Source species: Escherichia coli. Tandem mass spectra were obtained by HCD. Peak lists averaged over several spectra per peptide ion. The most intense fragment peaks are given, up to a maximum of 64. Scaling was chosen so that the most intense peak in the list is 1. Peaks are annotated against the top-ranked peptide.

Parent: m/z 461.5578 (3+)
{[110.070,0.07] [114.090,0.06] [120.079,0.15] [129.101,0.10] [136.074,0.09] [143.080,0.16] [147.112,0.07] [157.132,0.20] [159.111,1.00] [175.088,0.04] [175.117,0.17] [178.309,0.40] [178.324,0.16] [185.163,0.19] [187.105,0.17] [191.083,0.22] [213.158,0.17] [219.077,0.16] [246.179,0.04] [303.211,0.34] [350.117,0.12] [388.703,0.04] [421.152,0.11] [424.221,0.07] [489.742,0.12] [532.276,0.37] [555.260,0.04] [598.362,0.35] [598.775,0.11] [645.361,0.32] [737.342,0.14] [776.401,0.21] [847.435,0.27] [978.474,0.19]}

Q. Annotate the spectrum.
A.
159.111: a2
175.117: y1
187.105: b2
191.083: internal SM-CO
219.077: internal SM
303.211: y2
350.117: internal SMM
388.703: y7²⁺
421.152: internal SMMA
424.221: y8²⁺
489.742: y9²⁺
532.276: y5
555.260: y10²⁺
598.775: y11²⁺
645.361: y6
776.401: y7
847.435: y8
978.474: y9

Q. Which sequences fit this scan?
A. SVSMMAMLGGDKR
Match probability: 0.99

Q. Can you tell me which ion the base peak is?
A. The signal at m/z 159.111 is annotated a2: the first 2 residues (SV), charge 1+, minus CO.

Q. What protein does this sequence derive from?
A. Multifunctional conjugation protein TraI (traI, P14565), residues 89 to 101.

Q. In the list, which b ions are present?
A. b2.